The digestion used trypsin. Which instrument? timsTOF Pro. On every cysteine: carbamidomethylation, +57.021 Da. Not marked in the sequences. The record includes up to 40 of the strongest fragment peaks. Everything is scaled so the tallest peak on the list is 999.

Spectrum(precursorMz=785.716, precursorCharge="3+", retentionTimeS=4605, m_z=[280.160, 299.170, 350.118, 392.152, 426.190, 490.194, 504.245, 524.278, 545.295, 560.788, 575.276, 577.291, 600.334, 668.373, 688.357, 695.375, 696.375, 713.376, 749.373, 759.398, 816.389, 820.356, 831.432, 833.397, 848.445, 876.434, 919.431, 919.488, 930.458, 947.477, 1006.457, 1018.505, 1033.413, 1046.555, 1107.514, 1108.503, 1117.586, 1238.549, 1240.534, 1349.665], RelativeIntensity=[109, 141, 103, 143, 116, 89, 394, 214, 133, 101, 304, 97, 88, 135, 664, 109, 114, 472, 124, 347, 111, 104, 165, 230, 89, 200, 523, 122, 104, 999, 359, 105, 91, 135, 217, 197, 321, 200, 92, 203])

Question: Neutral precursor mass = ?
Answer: (m/z − 1.00728) × 3 = 2354.126 Da.

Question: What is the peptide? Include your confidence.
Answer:
  LPSLTNSYAVAMTSCALANENK (confident)

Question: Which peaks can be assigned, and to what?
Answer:
947.477  b9
688.357  y6
919.431  y8
713.376  b7
504.245  y4
1006.457  y9
759.398  y7
1117.586  b11
575.276  y5
1107.514  y10
1349.665  b13
876.434  b8
1238.549  y11
299.170  int LAN
1046.555  b10
919.488  a9
695.375  b7-H2O
930.458  b9-NH3
848.445  a8

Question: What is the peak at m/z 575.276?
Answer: You are looking at y5 at m/z 575.276, which corresponds to the last 5 residues (ANENK), charge 1+.

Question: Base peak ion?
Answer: The peak at m/z 947.477 comes from b9, that is, the first 9 residues (LPSLTNSYA), charge 1+.